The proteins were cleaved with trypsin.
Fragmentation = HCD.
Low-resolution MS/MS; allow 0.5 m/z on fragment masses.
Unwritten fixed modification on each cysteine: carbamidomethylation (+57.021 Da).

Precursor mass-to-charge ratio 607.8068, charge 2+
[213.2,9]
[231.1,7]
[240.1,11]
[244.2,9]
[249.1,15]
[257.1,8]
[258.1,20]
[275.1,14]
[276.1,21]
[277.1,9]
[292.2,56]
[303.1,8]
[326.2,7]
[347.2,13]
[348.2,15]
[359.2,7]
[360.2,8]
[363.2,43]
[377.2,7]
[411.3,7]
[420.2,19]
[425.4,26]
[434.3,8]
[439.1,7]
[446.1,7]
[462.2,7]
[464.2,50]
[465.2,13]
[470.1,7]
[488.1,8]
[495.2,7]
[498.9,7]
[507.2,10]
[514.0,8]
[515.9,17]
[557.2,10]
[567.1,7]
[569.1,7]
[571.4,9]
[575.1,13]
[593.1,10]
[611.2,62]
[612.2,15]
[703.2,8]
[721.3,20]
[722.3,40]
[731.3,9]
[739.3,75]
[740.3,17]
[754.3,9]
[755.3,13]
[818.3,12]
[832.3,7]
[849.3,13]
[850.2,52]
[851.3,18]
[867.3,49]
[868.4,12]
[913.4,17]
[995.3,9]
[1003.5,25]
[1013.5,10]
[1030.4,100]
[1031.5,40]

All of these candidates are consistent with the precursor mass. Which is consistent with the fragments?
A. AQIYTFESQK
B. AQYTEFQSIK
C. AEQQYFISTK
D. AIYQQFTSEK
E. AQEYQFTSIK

D: AIYQQFTSEK.

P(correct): 99%
Fragment matches: y8 at 1030.4, y6 at 739.3, y5 at 611.2, y4 at 464.2, y7 at 867.3, y3 at 363.2, y8 iso1 at 1031.5, y6-NH3 at 722.3, y2 at 276.1, y6-H2O at 721.3, y8++ at 515.9, y6 iso1 at 740.3, y5 iso1 at 612.2, b3 at 348.2, y4 iso1 at 465.2, y7-H2O at 849.3, y7 iso1 at 868.4, y7++ at 434.3, y4-H2O at 446.1